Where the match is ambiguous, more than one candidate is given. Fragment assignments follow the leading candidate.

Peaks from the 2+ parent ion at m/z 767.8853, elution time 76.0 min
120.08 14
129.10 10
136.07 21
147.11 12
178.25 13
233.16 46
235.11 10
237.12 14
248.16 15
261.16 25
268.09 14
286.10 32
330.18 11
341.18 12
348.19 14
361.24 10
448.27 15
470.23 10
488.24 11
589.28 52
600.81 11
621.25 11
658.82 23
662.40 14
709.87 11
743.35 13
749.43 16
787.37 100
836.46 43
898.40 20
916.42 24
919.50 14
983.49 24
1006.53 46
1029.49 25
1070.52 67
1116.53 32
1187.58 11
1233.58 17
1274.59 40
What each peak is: 147.11 is y1, 589.28 is y5, 787.37 is y7, 916.42 is y8, 1029.49 is y9, 1116.53 is y10, 1187.58 is y11, 1274.59 is y12, 261.16 is b2, 348.19 is b3, 129.10 is y1-18, 898.40 is y8-18, 330.18 is b3-18, 488.24 is b5-18, 233.16 is a2, 235.11 is internal-FS, 120.08 is immonium F
Putative IDs:
1) IFSASLEPTPEESK (confidence 99%)
Modified residues: none | Elemental formula: C68H107N15O25 | Theoretical neutral mass: 1533.7563 Da | Error: -0.1 ppm | Precursor neutral mass: 1533.756 Da | Order not shown by the fragments: I1-F2, P8-T9, P10-S13
Likely also present: DSTYSM(ox)SSTLSLTK, charge 2, m/z 768.86; its peaks: 248.16 is y2, 361.24 is y3, 448.27 is y4, 662.40 is y6, 749.43 is y7, 836.46 is y8, 1070.52 is y10

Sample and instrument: Conditions of this sample: organism: Saccharomyces cerevisiae. Digestion: trypsin. The experiment used HCD for fragmentation.